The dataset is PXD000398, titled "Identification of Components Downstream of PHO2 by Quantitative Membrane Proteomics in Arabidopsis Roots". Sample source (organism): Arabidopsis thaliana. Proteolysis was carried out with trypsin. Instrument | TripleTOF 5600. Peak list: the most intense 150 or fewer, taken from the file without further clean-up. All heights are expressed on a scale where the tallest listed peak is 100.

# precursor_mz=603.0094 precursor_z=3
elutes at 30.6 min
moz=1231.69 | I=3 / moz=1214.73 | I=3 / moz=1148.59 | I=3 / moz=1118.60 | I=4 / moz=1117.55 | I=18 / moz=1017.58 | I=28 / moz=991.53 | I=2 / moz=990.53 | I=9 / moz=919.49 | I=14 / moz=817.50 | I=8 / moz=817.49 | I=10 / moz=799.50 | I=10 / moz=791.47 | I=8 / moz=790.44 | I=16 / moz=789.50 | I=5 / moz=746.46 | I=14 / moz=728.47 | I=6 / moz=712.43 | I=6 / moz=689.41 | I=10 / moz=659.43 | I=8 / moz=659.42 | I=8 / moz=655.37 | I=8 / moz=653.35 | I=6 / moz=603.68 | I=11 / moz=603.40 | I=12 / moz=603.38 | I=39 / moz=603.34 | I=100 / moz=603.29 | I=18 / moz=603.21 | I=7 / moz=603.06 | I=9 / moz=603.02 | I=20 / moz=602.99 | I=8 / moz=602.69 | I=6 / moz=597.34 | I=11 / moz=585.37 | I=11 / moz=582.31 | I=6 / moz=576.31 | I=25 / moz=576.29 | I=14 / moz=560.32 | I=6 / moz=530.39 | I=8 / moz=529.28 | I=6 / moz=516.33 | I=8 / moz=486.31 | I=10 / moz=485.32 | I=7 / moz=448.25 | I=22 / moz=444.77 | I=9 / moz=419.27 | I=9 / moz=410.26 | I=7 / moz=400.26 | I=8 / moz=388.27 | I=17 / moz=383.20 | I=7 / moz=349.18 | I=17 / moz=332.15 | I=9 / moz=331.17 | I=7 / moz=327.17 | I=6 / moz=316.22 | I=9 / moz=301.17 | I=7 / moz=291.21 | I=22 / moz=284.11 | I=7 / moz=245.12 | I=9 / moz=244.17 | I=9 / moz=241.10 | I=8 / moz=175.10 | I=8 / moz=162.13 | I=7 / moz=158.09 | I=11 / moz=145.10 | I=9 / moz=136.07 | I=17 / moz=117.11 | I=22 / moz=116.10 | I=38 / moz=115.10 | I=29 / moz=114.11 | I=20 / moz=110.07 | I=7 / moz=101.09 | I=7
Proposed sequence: (+144.10)-K(+144.10)IESAAETLQVSSR (0.99)
Formula: C71[13C]6H135N21[15N]2O26; Theoretical neutral mass: 1806.0091 Da; Precursor mass error: -1.5 ppm; Matched intensity: 38%; Cleavages seen: 10 of 13; Observed mass: 1806.006 Da; Stretches of unproven order: K1-I2, S12-R14
Ion assignments: y3 = 349.18; y4 = 448.25; y5 = 576.31; y6 = 689.41; y7 = 790.44; y8 = 919.49; y9 = 990.53; y11 = 1148.59; b2 = 530.39; b3 = 659.43; b4 = 746.46; b5 = 817.50; b6^2 = 444.77; b7 = 1017.58; b9 = 1231.69; y3-H2O = 331.17; y3-NH3 = 332.15; b4-H2O = 728.47; b5-H2O = 799.50; precursor-NH3^3 = 597.34; tag reporter = 114.11; tag reporter = 115.10; tag reporter = 116.10; tag reporter = 117.11; y9 13C = 991.53